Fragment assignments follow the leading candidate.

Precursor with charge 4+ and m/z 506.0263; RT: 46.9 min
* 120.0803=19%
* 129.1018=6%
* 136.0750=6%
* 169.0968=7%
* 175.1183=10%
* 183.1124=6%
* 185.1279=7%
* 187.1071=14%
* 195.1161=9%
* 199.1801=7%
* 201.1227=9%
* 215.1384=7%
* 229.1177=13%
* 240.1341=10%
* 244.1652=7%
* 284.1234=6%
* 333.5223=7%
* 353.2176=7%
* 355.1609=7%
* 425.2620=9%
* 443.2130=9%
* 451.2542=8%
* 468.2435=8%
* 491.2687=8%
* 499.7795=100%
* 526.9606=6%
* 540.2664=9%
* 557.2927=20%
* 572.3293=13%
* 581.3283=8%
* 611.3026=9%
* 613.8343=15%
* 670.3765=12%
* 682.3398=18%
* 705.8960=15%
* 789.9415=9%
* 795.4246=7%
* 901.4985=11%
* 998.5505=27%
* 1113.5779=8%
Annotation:
499.78: y8^2+
998.55: y8
557.29: y9^2+
120.08: immonium F
682.34: b7
613.83: y10^2+
705.90: y12^2+
229.12: b2
572.33: y4
670.38: y11^2+
901.50: y7
240.13: internal PAA
175.12: y1
443.21: b4
425.26: y3
201.12: a2
540.27: b5
611.30: b6
789.94: y14^2+
491.27: y8-NH3^2+
1113.58: y9
451.25: y7^2+
581.33: internal PAALLD
333.52: y8^3+
185.13: internal AL
169.10: internal PA
353.22: internal PAAL
795.42: b8
355.16: internal DPAA
284.12: internal DPA
526.96: y14^3+
Peptide matches:
1. IDVDPAALLDPSNKFHLR [0.99]
Modifications: none

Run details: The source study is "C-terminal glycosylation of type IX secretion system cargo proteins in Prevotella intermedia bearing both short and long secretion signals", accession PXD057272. Sampled organism(s): Prevotella intermedia ATCC 25611 = DSM 20706. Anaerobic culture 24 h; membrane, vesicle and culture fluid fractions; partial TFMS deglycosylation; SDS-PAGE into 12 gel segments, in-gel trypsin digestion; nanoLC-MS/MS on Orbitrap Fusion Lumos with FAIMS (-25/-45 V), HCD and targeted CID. Experimental condition: strain: ATCC 25611; medium: brain-heart infusion and tryptic soy broth with hemin, vitamin K and cysteine; time: 24 h growth. The enzyme used for digestion was trypsin. Acquired on Orbitrap Fusion Lumos.